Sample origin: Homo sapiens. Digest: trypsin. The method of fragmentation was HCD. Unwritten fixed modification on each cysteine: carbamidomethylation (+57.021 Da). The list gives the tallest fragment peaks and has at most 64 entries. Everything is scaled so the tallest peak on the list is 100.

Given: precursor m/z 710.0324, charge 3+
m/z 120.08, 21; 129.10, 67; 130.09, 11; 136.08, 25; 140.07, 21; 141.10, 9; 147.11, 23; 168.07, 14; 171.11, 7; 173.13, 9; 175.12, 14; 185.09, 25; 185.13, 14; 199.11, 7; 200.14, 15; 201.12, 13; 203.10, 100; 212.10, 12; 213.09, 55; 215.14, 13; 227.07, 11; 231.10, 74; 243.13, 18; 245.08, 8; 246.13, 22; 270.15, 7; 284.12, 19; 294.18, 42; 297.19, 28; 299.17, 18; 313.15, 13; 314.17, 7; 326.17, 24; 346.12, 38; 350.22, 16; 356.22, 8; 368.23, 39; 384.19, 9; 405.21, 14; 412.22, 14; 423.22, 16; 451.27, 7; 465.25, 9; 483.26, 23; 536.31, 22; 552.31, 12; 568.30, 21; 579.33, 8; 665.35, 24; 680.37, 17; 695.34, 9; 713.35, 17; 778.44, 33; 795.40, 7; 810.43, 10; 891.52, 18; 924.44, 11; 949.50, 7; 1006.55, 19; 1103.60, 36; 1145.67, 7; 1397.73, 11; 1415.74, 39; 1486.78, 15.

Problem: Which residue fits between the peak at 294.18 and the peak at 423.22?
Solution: The separation is 129.04, consistent with glutamate (E) at residue mass 129.04.

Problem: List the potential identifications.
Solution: TQ(deam)DPAKAPNTPDILEIEFK (0.99)

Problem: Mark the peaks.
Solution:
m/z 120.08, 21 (immonium F); 129.10, 67 (y1-H2O); 130.09, 11 (y1-NH3); 136.08, 25 (unknown); 140.07, 21 (unknown); 141.10, 9 (unknown); 147.11, 23 (y1); 168.07, 14 (unknown); 171.11, 7 (TP-CO internal); 173.13, 9 (unknown); 175.12, 14 (unknown); 185.09, 25 (unknown); 185.13, 14 (unknown); 199.11, 7 (TP internal); 200.14, 15 (AK internal); 201.12, 13 (unknown); 203.10, 100 (a2); 212.10, 12 (PN internal); 213.09, 55 (b2-H2O); 215.14, 13 (LE-CO internal); 227.07, 11 (unknown); 231.10, 74 (b2); 243.13, 18 (LE internal); 245.08, 8 (Q(deam)D internal); 246.13, 22 (unknown); 270.15, 7 (unknown); 284.12, 19 (DPA internal); 294.18, 42 (y2); 297.19, 28 (PAK internal); 299.17, 18 (unknown); 313.15, 13 (PNT internal); 314.17, 7 (unknown); 326.17, 24 (PDI internal); 346.12, 38 (b3); 350.22, 16 (unknown); 356.22, 8 (ILE internal); 368.23, 39 (PAKA internal); 384.19, 9 (APNT internal); 405.21, 14 (y3-H2O); 412.22, 14 (DPAK internal); 423.22, 16 (y3); 451.27, 7 (unknown); 465.25, 9 (unknown); 483.26, 23 (unknown); 536.31, 22 (y4); 552.31, 12 (y9^2); 568.30, 21 (PDILE internal); 579.33, 8 (PAKAPN internal); 665.35, 24 (y5); 680.37, 17 (unknown); 695.34, 9 (b7-H2O); 713.35, 17 (b7); 778.44, 33 (y6); 795.40, 7 (unknown); 810.43, 10 (unknown); 891.52, 18 (y7); 924.44, 11 (b9); 949.50, 7 (y17^2); 1006.55, 19 (y8); 1103.60, 36 (y9); 1145.67, 7 (unknown); 1397.73, 11 (y12-H2O); 1415.74, 39 (y12); 1486.78, 15 (y13).

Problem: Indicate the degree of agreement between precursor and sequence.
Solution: The deviation from the calculated m/z of 710.0318 is +0.8 ppm.